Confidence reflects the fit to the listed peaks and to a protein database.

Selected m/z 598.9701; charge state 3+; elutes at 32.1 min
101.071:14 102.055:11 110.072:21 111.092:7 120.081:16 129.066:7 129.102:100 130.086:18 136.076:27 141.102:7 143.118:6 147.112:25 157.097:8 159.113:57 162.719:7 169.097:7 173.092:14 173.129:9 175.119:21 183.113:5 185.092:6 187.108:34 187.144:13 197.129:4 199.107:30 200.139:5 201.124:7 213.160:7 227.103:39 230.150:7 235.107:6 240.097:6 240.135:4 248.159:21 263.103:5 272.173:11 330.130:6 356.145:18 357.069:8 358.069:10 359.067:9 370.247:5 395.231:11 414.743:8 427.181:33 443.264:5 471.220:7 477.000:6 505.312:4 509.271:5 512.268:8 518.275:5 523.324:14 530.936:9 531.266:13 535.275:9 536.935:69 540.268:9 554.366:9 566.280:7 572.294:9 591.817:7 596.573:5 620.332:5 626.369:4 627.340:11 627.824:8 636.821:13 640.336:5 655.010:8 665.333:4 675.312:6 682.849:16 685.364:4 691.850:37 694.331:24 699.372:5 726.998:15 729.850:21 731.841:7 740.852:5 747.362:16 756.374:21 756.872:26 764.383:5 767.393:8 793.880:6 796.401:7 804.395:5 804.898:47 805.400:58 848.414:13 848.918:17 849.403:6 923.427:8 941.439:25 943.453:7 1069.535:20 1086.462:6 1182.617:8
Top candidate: VSPEEAIKC[Propionamide]EDKFTK
Chance of being right: 90%
PTMs: propionamide on C9
Monoisotopic mass: 1793.8870 Da
Error: +0.8 ppm
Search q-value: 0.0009
Source protein: Eukaryotic translation initiation factor 2 subunit 1 (EIF2S1, P05198)
Annotated peaks:
imm(E) 102.06
imm(F) 120.08
y1-H2O 129.10
y1-NH3 130.09
y1 147.11
a2 159.11
b2-H2O 169.10
b2 187.11
y2-H2O 230.15
y2 248.16
int. EEA 330.13
int. PEE 356.15
y3 395.23
int. PEEA 427.18
y7²⁺ 471.22
y4-H2O 505.31
y4 523.32
y8²⁺ 535.28
y13³⁺ 536.94
int. PEEAI 540.27
y9²⁺ 591.82
y5-H2O 620.33
y10²⁺ 627.34
y11-H2O²⁺ 682.85
y11²⁺ 691.85
y12-H2O²⁺ 747.36
y12²⁺ 756.37
y12²⁺ 13C 756.87
y6 767.39
y13²⁺ 804.90
y13²⁺ 13C 805.40
y14²⁺ 848.41
y14²⁺ 13C 848.92
y7-H2O 923.43
y7 941.44
y8 1069.54
y9 1182.62

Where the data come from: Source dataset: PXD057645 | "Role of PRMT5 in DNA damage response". This one is from Homo sapiens. The sample was digested using trypsin. Acquired on Orbitrap Exploris 240 with HCD.